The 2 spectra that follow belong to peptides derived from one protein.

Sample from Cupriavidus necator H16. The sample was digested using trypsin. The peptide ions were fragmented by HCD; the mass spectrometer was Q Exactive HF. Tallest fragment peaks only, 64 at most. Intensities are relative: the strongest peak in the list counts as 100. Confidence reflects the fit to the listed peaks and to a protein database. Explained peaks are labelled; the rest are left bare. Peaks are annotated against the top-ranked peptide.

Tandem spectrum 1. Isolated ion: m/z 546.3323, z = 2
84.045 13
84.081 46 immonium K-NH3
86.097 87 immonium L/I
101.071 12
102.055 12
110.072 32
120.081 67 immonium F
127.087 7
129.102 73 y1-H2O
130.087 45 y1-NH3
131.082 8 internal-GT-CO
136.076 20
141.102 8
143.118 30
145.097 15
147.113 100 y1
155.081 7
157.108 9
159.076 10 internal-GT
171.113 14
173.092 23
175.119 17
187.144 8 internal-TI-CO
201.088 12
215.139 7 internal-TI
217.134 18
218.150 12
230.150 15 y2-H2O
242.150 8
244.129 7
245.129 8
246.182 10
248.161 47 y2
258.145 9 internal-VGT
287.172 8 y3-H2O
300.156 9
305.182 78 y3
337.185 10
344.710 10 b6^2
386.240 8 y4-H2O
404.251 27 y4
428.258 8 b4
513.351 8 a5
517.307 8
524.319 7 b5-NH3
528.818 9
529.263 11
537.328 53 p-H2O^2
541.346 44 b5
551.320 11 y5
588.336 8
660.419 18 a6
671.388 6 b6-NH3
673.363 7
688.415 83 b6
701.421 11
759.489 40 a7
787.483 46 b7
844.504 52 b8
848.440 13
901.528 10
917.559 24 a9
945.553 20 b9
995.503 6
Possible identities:
1. RGTILFVGTK [almost certain]

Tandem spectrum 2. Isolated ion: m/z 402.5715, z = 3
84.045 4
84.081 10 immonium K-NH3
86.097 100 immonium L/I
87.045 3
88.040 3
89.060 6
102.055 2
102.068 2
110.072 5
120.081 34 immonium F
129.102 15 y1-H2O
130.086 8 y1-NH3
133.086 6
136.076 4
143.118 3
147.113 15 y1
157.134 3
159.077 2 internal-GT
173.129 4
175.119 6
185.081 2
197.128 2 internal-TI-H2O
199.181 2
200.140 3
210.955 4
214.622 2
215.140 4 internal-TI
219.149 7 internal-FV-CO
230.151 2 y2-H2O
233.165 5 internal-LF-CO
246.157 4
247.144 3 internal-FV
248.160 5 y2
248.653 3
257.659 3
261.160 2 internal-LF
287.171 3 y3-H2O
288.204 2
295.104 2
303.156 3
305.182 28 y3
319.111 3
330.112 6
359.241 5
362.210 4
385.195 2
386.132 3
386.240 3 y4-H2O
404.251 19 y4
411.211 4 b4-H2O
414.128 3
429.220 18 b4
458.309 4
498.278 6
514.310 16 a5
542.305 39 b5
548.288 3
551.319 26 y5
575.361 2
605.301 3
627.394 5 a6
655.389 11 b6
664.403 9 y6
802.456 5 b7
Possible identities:
1. NRGTILFVGTK [almost certain]

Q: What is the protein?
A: Small ribosomal subunit protein uS2 (rpsB, Q0KA16).

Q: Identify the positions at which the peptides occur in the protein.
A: NRGTILFVGTK (62-72), RGTILFVGTK (63-72).

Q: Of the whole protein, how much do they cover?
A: 11 of 248 residues; coverage 4%.